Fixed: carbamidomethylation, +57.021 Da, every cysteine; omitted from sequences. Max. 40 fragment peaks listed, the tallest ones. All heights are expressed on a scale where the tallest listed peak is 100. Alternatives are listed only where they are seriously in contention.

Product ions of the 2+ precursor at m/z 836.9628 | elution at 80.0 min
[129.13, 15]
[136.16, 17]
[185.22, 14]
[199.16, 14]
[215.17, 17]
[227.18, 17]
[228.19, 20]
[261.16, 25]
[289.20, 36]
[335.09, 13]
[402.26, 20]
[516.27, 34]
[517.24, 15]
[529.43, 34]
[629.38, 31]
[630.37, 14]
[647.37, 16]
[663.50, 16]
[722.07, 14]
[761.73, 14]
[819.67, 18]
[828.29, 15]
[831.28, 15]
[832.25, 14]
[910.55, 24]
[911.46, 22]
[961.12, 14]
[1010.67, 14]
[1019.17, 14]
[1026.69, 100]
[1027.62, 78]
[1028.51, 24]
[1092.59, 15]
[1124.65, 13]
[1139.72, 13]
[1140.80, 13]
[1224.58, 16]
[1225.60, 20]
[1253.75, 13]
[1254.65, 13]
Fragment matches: nothing assigned
Plausible peptides: unidentified

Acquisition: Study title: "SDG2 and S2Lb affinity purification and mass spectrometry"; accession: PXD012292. Sample from Arabidopsis thaliana. Recorded for this sample: material: seedlings; time: 10 days old. Enzymatic digestion was performed using trypsin. Spectra from Orbitrap Fusion. Low-resolution MS/MS; allow 0.5 m/z on fragment masses.